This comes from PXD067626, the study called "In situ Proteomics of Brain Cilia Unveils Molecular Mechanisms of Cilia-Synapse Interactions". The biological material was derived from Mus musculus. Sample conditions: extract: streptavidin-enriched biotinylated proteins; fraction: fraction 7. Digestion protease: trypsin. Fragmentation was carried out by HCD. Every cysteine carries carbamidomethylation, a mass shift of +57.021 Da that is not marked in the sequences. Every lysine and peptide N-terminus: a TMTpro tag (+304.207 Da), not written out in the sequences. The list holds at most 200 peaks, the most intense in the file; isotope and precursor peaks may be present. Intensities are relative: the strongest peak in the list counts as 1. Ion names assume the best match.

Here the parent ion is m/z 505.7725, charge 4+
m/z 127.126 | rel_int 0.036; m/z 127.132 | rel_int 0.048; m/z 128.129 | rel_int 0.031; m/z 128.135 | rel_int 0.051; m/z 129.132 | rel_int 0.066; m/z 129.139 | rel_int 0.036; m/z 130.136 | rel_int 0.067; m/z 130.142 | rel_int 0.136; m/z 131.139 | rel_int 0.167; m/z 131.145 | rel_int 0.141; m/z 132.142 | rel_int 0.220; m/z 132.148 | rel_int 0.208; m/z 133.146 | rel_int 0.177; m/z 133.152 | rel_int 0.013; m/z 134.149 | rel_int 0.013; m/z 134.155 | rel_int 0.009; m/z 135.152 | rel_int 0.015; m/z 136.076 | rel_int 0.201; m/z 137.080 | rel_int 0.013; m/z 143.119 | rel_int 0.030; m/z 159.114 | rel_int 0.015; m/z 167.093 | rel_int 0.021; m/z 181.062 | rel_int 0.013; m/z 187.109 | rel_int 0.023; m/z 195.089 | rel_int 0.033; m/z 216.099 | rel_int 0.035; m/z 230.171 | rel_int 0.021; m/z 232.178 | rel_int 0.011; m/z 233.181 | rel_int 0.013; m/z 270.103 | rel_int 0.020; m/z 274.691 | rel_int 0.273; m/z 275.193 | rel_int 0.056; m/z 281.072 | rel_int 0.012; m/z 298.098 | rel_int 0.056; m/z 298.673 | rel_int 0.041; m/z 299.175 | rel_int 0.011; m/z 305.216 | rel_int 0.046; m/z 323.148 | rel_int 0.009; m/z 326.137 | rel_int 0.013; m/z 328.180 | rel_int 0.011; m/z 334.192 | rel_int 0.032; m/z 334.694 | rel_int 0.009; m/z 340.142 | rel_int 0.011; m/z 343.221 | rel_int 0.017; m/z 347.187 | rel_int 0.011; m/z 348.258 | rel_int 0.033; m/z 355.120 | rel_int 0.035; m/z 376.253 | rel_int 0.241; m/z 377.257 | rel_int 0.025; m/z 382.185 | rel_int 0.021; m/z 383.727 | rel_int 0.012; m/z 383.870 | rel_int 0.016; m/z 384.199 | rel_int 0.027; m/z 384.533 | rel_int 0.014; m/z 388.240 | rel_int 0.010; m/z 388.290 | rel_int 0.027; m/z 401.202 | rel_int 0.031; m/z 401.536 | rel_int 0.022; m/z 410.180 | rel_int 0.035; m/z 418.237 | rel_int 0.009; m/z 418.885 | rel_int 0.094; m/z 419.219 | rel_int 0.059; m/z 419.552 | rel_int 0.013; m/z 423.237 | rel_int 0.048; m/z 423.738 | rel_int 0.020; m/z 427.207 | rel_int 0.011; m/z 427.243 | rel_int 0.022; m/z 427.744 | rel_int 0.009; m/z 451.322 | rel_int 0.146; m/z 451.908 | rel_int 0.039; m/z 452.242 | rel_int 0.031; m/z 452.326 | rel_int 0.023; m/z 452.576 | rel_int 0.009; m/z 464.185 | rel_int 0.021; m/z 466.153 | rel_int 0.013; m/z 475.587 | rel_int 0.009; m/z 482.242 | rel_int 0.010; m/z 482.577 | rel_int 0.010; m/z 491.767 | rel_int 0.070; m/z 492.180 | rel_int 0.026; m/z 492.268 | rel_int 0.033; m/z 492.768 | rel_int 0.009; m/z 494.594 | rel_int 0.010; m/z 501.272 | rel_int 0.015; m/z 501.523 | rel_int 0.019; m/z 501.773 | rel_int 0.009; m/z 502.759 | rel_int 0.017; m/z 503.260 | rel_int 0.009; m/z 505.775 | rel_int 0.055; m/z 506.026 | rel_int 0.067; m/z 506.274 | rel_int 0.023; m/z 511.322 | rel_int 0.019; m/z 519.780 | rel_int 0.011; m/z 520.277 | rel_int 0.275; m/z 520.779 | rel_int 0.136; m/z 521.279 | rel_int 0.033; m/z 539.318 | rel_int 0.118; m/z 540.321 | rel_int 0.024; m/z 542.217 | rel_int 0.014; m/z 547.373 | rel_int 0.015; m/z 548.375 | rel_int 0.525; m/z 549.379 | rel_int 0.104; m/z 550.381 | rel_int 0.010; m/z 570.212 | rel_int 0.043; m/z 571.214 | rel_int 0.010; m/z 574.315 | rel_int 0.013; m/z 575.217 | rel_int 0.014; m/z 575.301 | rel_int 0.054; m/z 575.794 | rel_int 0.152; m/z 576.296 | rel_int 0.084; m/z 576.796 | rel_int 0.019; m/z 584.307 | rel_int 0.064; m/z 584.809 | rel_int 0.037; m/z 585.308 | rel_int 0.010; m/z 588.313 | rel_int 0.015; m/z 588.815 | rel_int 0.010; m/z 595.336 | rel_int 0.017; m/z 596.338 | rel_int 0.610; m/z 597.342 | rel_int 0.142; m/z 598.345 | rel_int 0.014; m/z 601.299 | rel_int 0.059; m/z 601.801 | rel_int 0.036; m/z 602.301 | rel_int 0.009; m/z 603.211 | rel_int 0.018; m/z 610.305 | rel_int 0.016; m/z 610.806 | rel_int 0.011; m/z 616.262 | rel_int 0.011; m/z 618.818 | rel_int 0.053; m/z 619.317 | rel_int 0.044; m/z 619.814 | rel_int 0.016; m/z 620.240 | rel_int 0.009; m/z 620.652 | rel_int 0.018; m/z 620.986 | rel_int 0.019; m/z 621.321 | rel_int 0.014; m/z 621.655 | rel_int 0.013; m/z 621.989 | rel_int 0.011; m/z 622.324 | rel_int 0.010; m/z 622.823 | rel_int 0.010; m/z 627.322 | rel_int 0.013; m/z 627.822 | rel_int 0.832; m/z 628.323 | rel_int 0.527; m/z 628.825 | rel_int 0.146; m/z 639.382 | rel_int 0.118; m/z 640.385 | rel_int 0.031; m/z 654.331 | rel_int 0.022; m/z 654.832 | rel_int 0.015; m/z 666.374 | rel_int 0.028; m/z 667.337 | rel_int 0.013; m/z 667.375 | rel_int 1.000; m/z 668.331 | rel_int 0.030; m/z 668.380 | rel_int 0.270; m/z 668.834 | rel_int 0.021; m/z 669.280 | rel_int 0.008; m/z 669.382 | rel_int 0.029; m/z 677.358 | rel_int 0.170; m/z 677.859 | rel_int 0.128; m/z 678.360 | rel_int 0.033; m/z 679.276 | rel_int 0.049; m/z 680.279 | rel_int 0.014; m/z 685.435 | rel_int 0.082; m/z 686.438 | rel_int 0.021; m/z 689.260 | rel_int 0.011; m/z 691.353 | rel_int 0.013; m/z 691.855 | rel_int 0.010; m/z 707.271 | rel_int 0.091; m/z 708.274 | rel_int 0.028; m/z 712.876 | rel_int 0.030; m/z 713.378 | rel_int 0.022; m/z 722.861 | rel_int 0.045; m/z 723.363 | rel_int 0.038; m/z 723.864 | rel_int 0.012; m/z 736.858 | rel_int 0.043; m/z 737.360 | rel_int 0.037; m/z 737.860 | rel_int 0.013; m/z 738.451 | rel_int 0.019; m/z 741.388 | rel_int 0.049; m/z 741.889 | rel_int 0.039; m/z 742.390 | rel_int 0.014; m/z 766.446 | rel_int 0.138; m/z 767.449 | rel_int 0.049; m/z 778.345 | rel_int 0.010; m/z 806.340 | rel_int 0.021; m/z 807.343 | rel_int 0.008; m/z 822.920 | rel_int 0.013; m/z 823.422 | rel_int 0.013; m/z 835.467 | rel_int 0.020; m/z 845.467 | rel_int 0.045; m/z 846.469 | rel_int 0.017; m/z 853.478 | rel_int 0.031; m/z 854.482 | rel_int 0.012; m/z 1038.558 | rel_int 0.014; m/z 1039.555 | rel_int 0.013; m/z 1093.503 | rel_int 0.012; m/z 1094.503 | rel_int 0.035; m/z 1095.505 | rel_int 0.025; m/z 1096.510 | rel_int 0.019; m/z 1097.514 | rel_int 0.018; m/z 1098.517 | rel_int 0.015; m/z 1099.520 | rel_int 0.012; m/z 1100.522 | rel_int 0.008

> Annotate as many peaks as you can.
b(4): 667.375
y(8)++: 627.822
b(3): 596.338
y(8)++ isotope: 628.323
y(2): 548.375
y(6)++: 520.277
y(2)++: 274.691
b(4) isotope: 668.380
b(1): 376.253
reporter ion: 132.142
reporter ion: 132.148
imm(Y): 136.076
reporter ion: 133.146
y(9)++: 677.358
reporter ion: 131.139
y(7)-NH3++: 575.794
y(8)++ 2nd isotope: 628.825
y(1): 451.322
b(3) isotope: 597.342
reporter ion: 131.145
b(5): 766.446
y(6)++ isotope: 520.779
reporter ion: 130.142
y(9)++ isotope: 677.859
a(4): 639.382
b(2): 539.318
y(2) isotope: 549.379
y(8)+++: 418.885
y(7)-NH3++ isotope: 576.296
y(3): 685.435
y(5)++: 491.767
precursor++++ isotope: 506.026
reporter ion: 130.136
reporter ion: 129.132
y(7)++: 584.307
y(8)+++ isotope: 419.219
int. HC: 298.098
y(2)++ isotope: 275.193
precursor++++: 505.775
y(8)-H2O++: 618.818
reporter ion: 128.135
b(5) isotope: 767.449
y(11)++: 741.388
y(4)++: 423.237
reporter ion: 127.132
cleaved tag: 305.216
y(4): 845.467
y(8)-H2O++ isotope: 619.317
b(11)++: 736.858
y(11)++ isotope: 741.889
y(9)+++: 451.908
b(11)++ isotope: 737.360
y(7)++ isotope: 584.809
reporter ion: 129.139
reporter ion: 127.126
int. GHC: 355.120
int. SQGH: 410.180
int. SQ: 216.099
a(1): 348.258
y(6)++ 2nd isotope: 521.279
y(9)++ 2nd isotope: 678.360
int. GH: 195.089
y(5)++ isotope: 492.268
a(4) isotope: 640.385
b(6): 853.478
y(9)+++ isotope: 452.242
reporter ion: 128.129
b(10)++: 668.331
y(10)++: 712.876
b(4) 2nd isotope: 669.382
int. GHCH: 492.180
b(1) isotope: 377.257
b(2) isotope: 540.321
precursor++++ 2nd isotope: 506.274
int. VS: 187.109
y(1) isotope: 452.326
y(10)++ isotope: 713.378
y(3) isotope: 686.438
int. GH-CO: 167.093
b(10)++ isotope: 668.834
y(4)++ isotope: 423.738
b(6)-H2O: 835.467
int. HC-CO: 270.103
y(7)-NH3++ 2nd isotope: 576.796
a(2): 511.322
a(5): 738.451
precursor-NH3++++: 501.523
y(3)++: 343.221
y(4) isotope: 846.469
y(8)-H2O++ 2nd isotope: 619.814
reporter ion: 135.152
int. VS-CO: 159.114
precursor-H2O++++: 501.272
b(9)++: 588.313
y(11)++ 2nd isotope: 742.390
b(3) 2nd isotope: 598.345
b(8): 1038.558
y(12)++: 822.920
b(11)++ 2nd isotope: 737.860
y(8)+++ 2nd isotope: 419.552
reporter ion: 134.149
y(12)++ isotope: 823.422
reporter ion: 133.152
b(8) isotope: 1039.555
imm(Y) isotope: 137.080
b(6) isotope: 854.482
y(6)+++: 347.187
y(5)+++: 328.180
y(11)+++: 494.594
b(9)++ isotope: 588.815
y(7)++ 2nd isotope: 585.308
y(2) 2nd isotope: 550.381
reporter ion: 134.155
int. QGH: 323.148
precursor-NH3++++ isotope: 501.773
y(9)+++ 2nd isotope: 452.576
y(5)++ 2nd isotope: 492.768
y(10)+++: 475.587

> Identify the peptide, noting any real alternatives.
AYGAVSQGHCHPK
Confidence: 0.99